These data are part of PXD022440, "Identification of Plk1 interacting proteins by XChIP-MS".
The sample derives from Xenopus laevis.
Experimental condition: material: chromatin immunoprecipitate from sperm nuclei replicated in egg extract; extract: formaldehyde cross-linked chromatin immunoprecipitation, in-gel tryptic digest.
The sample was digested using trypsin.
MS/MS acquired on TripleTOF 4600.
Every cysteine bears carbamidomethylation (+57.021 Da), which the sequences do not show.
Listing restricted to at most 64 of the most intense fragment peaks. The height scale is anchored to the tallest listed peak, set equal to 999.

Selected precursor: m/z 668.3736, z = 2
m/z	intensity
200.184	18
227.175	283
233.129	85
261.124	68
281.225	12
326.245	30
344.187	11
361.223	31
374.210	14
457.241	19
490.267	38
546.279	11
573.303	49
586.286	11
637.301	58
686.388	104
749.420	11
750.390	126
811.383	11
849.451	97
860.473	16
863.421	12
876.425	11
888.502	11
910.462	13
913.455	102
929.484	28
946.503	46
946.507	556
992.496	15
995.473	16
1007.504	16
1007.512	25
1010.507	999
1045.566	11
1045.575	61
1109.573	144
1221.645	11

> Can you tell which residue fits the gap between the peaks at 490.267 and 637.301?
The match is methionine (M) with oxidation: gap 147.034, residue mass 147.035.

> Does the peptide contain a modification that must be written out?
Yes. Modification entry: oxidation on M7.

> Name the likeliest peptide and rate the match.
LLVPYLM[Oxidation]ESVR
Probability correct: 99%

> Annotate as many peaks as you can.
227.175: b2 | 233.129: internal PY-CO | 261.124: internal PY | 326.245: b3 | 361.223: y3 | 374.210: internal PYL | 490.267: y4 | 546.279: y9-H2O++ | 573.303: y5-CH4SO | 637.301: y5 | 686.388: y6-CH4SO | 750.390: y6 | 849.451: y7-CH4SO | 913.455: y7 | 946.507: y8-CH4SO | 992.496: y8-H2O | 1010.507: y8 | 1045.575: y9-CH4SO | 1109.573: y9

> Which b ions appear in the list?
b2 and b3.

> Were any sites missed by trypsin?
No.

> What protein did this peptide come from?
Hydroxyacyl-coenzyme A dehydrogenase, mitochondrial (hadh.L, Q7T0N8), residues 221 to 231.

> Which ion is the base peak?
You are looking at y8 at m/z 1010.507, which corresponds to the last 8 residues (PYLMESVR), charge 1+.